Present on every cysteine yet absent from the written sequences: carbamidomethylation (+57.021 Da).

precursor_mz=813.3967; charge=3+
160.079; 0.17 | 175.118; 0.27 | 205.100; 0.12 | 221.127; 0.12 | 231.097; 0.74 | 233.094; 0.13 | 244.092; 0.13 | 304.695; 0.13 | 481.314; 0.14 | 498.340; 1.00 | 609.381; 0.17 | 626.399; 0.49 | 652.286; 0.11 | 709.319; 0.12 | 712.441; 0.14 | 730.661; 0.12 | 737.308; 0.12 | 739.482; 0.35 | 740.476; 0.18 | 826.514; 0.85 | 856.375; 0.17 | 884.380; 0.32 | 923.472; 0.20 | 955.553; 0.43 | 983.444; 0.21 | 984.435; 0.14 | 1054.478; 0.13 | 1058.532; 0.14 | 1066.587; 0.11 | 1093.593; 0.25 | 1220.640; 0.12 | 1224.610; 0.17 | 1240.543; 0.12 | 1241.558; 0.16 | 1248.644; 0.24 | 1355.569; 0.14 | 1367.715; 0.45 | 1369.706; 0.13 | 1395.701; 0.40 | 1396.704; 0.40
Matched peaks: 175.118 [y1]; 205.100 [a2]; 233.094 [b2]; 244.092 [internal DQ]; 481.314 [y4-NH3]; 498.340 [y4]; 626.399 [y5]; 737.308 [b6]; 739.482 [y6]; 826.514 [y7]; 856.375 [a7]; 884.380 [b7]; 955.553 [y8]; 983.444 [b8]; 1054.478 [b9]; 1066.587 [y9-NH3]; 1240.543 [b11]; 1355.569 [b12]
Match: MTFYGHFVAGEDQESIQPLLR [0.99]
Modified residues: none
Chemical formula: C110H164N28O33S
Calculated mass: 2437.1736 Da
Precursor error: -2.2 ppm
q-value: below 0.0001
Source protein: Proline dehydrogenase 1, mitochondrial (PRODH, O43272)
Measured neutral mass: 2437.168 Da

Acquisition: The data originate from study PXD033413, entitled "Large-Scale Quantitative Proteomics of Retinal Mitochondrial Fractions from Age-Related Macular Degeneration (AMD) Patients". The analysed material came from Homo sapiens. Recorded for this sample: material: retinal pigment epithelium, organelle-enriched fraction; clinical group: no AMD (Minnesota Grading System stage 1). Protease used: trypsin. Note that the instrument was Orbitrap Fusion Lumos.